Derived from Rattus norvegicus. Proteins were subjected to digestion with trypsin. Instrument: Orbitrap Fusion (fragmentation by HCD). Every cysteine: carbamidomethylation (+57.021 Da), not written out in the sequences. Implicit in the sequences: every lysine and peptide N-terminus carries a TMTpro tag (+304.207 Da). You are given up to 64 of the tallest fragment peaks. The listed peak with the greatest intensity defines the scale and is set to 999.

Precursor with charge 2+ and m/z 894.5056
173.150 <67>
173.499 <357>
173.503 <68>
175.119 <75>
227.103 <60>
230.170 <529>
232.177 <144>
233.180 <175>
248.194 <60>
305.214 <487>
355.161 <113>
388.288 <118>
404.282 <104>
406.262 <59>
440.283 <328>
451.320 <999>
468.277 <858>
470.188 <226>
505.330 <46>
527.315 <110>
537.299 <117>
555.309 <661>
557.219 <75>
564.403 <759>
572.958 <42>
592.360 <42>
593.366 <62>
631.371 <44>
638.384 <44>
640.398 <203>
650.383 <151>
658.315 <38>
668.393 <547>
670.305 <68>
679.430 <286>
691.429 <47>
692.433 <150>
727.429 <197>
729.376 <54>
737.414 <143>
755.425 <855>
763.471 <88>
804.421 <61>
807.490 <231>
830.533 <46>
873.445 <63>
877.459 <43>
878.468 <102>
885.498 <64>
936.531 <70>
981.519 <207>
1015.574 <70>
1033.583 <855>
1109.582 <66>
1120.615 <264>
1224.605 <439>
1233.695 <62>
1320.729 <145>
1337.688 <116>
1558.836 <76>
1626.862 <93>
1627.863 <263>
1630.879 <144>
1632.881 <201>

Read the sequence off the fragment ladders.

The 2+ precursor ion, m/z 894.5056, has neutral mass 1786.997 Da.

In the y series, reading runs from the C-terminus and begins at water plus a proton (19.018):
y1 451.320: +432.302 = K(+304.21)
y2 564.403: +113.083 = L/I
y3 679.430: +115.027 = D
y4 807.490: +128.060 = Q
y5 936.531: +129.041 = E
y6 1033.583: +97.052 = P
y7 1120.615: +87.032 = S
y8 1233.695: +113.080 = L/I
y9 1320.729: +87.034 = S
Remainder from the last y ion to MH+: 467.27 = Y with the terminal +304.21

With a proton (1.007) as the starting point, the b ladder from the N-terminus reads:
b1 468.277: +467.270 = Y with the terminal +304.21
b2 555.309: +87.032 = S
b3 668.393: +113.084 = L/I
b4 755.425: +87.032 = S
b6 981.519: +226.094 = perhaps E + P (order unknown)
b7 1109.582: +128.063 = Q
b8 1224.605: +115.023 = D
b9 1337.688: +113.083 = L/I
From the final b ion to the full peptide (MH+, water subtracted): 432.31 = K(+304.21)

Matched peptide: YSLSPEQDIK. Calculated mass: 1786.996 Da. Caveat: nothing in these steps tells L from I.

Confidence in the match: 99%
Explained peaks:
m/z 451.320: y1
m/z 564.403: y2
m/z 679.430: y3
m/z 807.490: y4
m/z 936.531: y5
m/z 1033.583: y6
m/z 1120.615: y7
m/z 1233.695: y8
m/z 1320.729: y9
m/z 468.277: b1
m/z 555.309: b2
m/z 668.393: b3
m/z 755.425: b4
m/z 981.519: b6
m/z 1109.582: b7
m/z 1224.605: b8
m/z 1337.688: b9
m/z 1015.574: y6-H2O
m/z 537.299: b2-H2O
m/z 650.383: b3-H2O
m/z 737.414: b4-H2O
m/z 440.283: a1
m/z 527.315: a2
m/z 640.398: a3
m/z 727.429: a4
m/z 885.498: precursor-H2O^2
m/z 227.103: PE internal
m/z 355.161: PEQ internal
m/z 470.188: PEQD internal
m/z 305.214: intact tag